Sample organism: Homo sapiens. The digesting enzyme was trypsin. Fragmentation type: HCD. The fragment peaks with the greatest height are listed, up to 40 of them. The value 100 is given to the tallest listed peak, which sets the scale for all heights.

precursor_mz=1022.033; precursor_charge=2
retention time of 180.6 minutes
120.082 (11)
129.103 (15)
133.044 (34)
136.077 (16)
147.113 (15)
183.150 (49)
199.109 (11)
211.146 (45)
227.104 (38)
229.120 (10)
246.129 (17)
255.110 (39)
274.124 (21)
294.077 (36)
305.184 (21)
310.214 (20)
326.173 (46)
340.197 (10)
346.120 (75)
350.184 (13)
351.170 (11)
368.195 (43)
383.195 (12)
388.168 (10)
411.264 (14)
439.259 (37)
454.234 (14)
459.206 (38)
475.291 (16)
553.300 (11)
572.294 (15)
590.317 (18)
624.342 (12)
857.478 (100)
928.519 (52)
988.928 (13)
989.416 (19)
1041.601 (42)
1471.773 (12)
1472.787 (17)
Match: ANC[Carbamidomethyl]IITN[Deamidated]DVLAPAVDAVASK (confident)
Modifications: carbamidomethylation on C3 and deamidation on N7 | Calculated mass: 2042.0354 Da | Explained intensity: 49% | Backbone bonds with an ion: 10 of 19 | Observed mass: 2042.051 Da | Stretches of unproven order: A1-C3, T6-V9, P12-V14, A16-V17, A18-S19
Fragment annotation:
120.082 (11) = unassigned
129.103 (15) = y(1)-H2O
133.044 (34) = immonium C(cam)
136.077 (16) = unassigned
147.113 (15) = y(1)
183.150 (49) = unassigned
199.109 (11) = unassigned
211.146 (45) = unassigned
227.104 (38) = unassigned
229.120 (10) = unassigned
246.129 (17) = unassigned
255.110 (39) = unassigned
274.124 (21) = unassigned
294.077 (36) = unassigned
305.184 (21) = y(3)
310.214 (20) = unassigned
326.173 (46) = unassigned
340.197 (10) = unassigned
346.120 (75) = b(3)
350.184 (13) = unassigned
351.170 (11) = unassigned
368.195 (43) = unassigned
383.195 (12) = internal-PAVD
388.168 (10) = internal-NC[Carbamidomethyl]I
411.264 (14) = unassigned
439.259 (37) = unassigned
454.234 (14) = internal-PAVDA
459.206 (38) = b(4)
475.291 (16) = y(5)
553.300 (11) = internal-PAVDAV
572.294 (15) = b(5)
590.317 (18) = y(6)
624.342 (12) = unassigned
857.478 (100) = y(9)
928.519 (52) = y(10)
988.928 (13) = unassigned
989.416 (19) = unassigned
1041.601 (42) = y(11)
1471.773 (12) = y(15)
1472.787 (17) = y(15) M+1